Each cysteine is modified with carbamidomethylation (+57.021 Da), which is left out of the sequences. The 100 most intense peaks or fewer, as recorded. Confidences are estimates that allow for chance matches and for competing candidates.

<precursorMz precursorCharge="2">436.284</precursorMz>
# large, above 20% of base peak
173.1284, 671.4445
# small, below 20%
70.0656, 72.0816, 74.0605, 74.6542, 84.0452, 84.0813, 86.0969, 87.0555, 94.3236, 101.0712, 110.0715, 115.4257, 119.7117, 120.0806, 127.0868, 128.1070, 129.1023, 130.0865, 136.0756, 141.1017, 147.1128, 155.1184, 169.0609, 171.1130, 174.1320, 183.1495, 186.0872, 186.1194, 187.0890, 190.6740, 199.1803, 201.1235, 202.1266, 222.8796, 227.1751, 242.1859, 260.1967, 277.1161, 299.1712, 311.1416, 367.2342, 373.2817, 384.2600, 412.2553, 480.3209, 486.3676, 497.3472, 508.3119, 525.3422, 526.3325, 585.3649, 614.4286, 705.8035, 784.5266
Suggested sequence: SLGQILLK
Estimated probability: 99%
Other possibilities: none in contention
Mods: none
Explained intensity: 86%
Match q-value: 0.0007
Protein match: Small nuclear ribonucleoprotein E (VDGE_00399, A0A366NRC7)
Location: 77-84
Species: Verticillium dahliae
Observed mass: 870.553 Da
Residues whose order the peaks leave open: none
Fragment assignments:
m/z 173.1284: a2
m/z 671.4445: y6
m/z 299.1712: int. LGQ
m/z 86.0969: imm L/I
m/z 412.2553: int. LGQI
m/z 201.1235: b2
m/z 186.0872: int. GQ
m/z 260.1967: y2
m/z 147.1128: y1
m/z 373.2817: y3
m/z 174.1320: a2 iso1
m/z 129.1023: y1-18
m/z 130.0865: y1-17
m/z 486.3676: y4
m/z 84.0813: imm K-17
m/z 227.1751: int. IL
m/z 101.0712: imm Q
m/z 614.4286: y5
m/z 199.1803: int. IL-28
m/z 84.0452: imm Q-17
m/z 171.1130: int. LG
m/z 784.5266: y7
m/z 242.1859: y2-18
m/z 202.1266: b2 iso1
m/z 187.0890: int. GQ iso1

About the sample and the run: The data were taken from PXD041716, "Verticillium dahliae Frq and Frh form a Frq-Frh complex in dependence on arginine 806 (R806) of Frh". Biological source: Verticillium dahliae JR2. The enzyme used for digestion was trypsin. What were the spectra measured on? Q Exactive HF. These are deconvoluted peaks, so an ion of higher charge, the precursor included, can appear at its 1+ m/z.